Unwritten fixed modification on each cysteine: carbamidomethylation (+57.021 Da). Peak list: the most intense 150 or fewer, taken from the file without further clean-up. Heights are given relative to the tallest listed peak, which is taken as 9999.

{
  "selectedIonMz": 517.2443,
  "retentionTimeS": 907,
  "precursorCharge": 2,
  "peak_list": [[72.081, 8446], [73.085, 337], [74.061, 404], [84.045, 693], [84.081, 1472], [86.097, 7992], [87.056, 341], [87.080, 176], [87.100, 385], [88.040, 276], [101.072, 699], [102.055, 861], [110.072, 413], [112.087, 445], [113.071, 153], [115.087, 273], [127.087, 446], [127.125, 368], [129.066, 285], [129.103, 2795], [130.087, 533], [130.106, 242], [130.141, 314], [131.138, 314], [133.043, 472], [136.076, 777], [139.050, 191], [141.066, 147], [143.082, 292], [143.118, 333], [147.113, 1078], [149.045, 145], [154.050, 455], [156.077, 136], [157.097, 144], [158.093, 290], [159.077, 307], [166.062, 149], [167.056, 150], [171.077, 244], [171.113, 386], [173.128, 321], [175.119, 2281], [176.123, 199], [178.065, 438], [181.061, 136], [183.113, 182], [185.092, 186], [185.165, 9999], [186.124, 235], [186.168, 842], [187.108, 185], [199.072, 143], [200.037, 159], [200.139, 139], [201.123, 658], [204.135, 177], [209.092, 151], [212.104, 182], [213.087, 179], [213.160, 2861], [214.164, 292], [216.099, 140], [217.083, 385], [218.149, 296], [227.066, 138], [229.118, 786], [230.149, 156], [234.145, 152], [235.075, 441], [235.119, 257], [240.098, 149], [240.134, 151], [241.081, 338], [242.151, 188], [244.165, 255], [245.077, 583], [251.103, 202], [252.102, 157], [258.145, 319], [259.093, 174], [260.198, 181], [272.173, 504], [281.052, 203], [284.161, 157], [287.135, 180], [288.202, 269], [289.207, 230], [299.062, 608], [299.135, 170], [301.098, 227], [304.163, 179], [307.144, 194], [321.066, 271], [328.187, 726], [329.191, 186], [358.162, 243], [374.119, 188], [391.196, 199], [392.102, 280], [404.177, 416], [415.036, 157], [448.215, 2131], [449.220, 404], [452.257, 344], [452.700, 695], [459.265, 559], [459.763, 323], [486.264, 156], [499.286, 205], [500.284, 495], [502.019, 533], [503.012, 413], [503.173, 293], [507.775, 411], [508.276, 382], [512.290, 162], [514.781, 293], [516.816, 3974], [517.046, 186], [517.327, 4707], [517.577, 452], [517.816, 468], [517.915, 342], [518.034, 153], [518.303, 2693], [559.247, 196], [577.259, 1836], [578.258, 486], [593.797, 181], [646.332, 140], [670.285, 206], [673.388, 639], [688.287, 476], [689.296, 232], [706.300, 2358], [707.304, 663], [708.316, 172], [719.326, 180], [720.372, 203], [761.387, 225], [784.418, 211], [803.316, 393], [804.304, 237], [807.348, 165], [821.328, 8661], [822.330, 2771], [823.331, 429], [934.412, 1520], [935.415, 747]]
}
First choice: VLDEEGSER (confidence 0.99)
Mods: none; Calculated mass: 1032.4724 Da; Mass error: +1.6 ppm; Cleavages seen: 8 of 8; Stretches of unproven order: none
Fragment annotation: y1 (175.12); y2 (304.16); y3 (391.20); y4 (448.22); y5 (577.26); y6 (706.30); y7 (821.33); y8 (934.41); b2 (213.16); b3 (328.19); y1-NH3 (158.09); y2-NH3 (287.14); y4-NH3++ (216.10); y5-H2O (559.25); y6-H2O (688.29); y7-H2O (803.32); y7-NH3 (804.30); a2 (185.17); int(SE-H2O) (199.07); int(LD-CO) (201.12); int(SE) (217.08); int(DE-H2O) (227.07); int(LD) (229.12); int(EE-H2O) (241.08); int(DE) (245.08); int(EE) (259.09); int(LDE) (358.16); int(DEE) (374.12); imm(V) (72.08); imm(E-H2O) (84.05); imm(L/I) (86.10); imm(D) (88.04); imm(E) (102.06); imm(R-NH3) (112.09); imm(V) isotope (73.09); imm(L/I) isotope (87.10); y1 isotope (176.12); a2 isotope (186.17); b2 isotope (214.16); b3 isotope (329.19); y4 isotope (449.22); y5 isotope (578.26); y6-H2O isotope (689.30); y6 isotope (707.30); y7 isotope (822.33); y7 2nd isotope (823.33); y8 isotope (935.42)

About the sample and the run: The sample was taken from Homo sapiens. Sample conditions: treatment: bait: biotinylated LINC00955 RNA probe. The protein sample was treated with trypsin for digestion. Instrument = Q Exactive HF; fragmentation = HCD.